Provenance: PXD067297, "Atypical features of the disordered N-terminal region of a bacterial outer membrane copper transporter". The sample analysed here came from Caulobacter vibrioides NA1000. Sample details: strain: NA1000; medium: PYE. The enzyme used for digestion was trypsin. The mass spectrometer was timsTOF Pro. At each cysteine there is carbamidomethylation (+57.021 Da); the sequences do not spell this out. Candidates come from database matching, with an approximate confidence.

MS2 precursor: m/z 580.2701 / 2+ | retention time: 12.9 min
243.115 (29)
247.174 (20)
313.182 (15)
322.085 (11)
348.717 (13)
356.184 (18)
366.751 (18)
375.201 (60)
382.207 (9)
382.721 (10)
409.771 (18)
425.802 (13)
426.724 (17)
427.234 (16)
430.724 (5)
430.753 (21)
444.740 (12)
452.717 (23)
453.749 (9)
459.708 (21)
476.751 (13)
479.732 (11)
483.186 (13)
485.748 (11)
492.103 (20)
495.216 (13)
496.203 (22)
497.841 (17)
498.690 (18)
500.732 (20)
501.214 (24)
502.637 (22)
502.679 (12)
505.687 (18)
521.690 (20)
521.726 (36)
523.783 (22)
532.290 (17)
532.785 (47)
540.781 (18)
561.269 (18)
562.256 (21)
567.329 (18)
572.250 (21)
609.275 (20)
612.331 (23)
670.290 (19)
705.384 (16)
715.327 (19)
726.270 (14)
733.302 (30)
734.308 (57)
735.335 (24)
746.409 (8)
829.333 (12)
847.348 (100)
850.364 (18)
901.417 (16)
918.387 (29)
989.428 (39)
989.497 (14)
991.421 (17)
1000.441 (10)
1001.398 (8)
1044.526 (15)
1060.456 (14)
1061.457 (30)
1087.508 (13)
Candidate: VAAANGDADEAR
Assignment confidence: secure, 99%
Precursor error: -0.8 ppm
Explained intensity: 29%
From protein: HemY domain membrane protein (CCNA_00073, A0A0H3C3P8)
Location: 374-385
Organism: Caulobacter vibrioides
Observed mass: 1158.526 Da
Annotated peaks: 375.201 = y3, 561.269 = y5, 733.302 = y7, 847.348 = y8, 918.387 = y9, 459.708 = y9++, 989.428 = y10, 495.216 = y10++, 1060.456 = y11, 313.182 = b4, 427.234 = b5, 829.333 = y8-H2O, 521.726 = y11-H2O++